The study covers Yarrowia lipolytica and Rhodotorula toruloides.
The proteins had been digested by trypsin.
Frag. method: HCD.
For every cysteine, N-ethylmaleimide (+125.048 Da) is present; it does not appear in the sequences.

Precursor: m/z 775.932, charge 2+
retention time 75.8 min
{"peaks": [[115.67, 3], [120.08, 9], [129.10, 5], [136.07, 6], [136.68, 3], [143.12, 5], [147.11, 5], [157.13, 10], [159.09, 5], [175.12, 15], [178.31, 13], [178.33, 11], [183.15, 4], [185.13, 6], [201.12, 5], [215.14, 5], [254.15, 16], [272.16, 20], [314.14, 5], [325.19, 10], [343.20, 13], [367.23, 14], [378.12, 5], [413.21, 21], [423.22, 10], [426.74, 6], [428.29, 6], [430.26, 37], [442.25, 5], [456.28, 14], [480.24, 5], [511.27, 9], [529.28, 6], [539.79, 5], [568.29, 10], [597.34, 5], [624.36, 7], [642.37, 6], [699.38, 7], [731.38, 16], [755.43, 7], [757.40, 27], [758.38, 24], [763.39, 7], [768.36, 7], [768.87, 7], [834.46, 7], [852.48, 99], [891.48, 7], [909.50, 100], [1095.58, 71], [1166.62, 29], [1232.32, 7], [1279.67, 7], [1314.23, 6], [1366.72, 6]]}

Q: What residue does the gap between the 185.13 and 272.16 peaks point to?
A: The gap is 87.03, which matches serine (S), residue mass 87.03.

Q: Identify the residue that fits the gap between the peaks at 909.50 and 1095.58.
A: A difference of 186.08 is observed; it matches tryptophan (W), residue mass 186.08.

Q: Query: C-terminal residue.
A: K, that is, lysine.

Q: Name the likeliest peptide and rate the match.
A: ALSLAWGPPVEPVSK
Match probability: 99%

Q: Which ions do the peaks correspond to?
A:
147.11 → y(1) +K
430.26 → y(4) +PVS
755.43 → y(7) +PVE
852.48 → y(8) +P
426.74 → y(8) 2+
909.50 → y(9) +G
1095.58 → y(10) +W
1166.62 → y(11) +A
185.13 → b(2) +AL
272.16 → b(3) +S
456.28 → b(5) +LA
699.38 → b(7) +WG
129.10 → y(1)-H2O
891.48 → y(9)-H2O
254.15 → b(3)-H2O
367.23 → b(4)-H2O
157.13 → a(2)
428.29 → a(5)
201.12 → int(LS)
423.22 → int(PPVE)
159.09 → imm W

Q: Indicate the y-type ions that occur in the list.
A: y1, y4, y7, y8, y9, y10 and y11.